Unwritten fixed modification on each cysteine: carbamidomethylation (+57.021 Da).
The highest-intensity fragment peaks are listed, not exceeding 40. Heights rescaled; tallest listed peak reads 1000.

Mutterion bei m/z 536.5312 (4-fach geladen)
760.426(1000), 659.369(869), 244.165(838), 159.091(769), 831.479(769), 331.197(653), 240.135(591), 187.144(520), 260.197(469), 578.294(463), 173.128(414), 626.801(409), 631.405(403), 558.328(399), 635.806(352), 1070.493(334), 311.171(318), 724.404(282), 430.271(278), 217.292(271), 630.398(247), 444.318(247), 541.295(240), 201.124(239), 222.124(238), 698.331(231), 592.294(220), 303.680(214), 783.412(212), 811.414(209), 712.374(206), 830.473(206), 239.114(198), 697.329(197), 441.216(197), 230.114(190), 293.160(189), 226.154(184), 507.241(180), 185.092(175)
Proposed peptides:
- KLDFAHAN(deam)DGISLTTQVSPK (95%)
Molecular formula: C94H151N25O32; Precursor mass error: -0.0 ppm; Explained intensity: 53%; Bonds covered: 12 of 19; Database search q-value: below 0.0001; Stretches of unproven order: K1-H6, N8-D9, P19-K20
Labelled peaks: IS-CO internal 173.13, SP internal 185.09, IS internal 201.12, y2-H2O+ 226.15, TQ internal 230.11, y2+ 244.17, y3+ 331.20, y4+ 430.27, b8-NH3++ 441.22, b9++ 507.24, y5-NH3+ 541.30, y5+ 558.33, b11++ 592.29, b12-H2O++ 626.80, b12++ 635.81, y6+ 659.37, b6+ 712.37, y7+ 760.43, b7+ 783.41, y16-H2O++ 811.41, b10+ 1070.49

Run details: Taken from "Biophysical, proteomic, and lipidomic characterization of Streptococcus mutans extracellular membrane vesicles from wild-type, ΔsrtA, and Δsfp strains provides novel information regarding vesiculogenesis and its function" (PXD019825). The sample derives from Streptococcus mutans serotype C. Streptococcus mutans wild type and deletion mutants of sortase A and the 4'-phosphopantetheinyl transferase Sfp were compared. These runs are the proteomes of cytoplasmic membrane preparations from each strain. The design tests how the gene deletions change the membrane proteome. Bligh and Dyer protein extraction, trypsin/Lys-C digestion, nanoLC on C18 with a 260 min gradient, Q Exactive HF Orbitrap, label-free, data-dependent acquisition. The sample: material: cytoplasmic membrane; medium: Terleckyj defined medium; genotype: wild type. The peptides come from proteins digested with trypsin. Instrument = Q Exactive HF.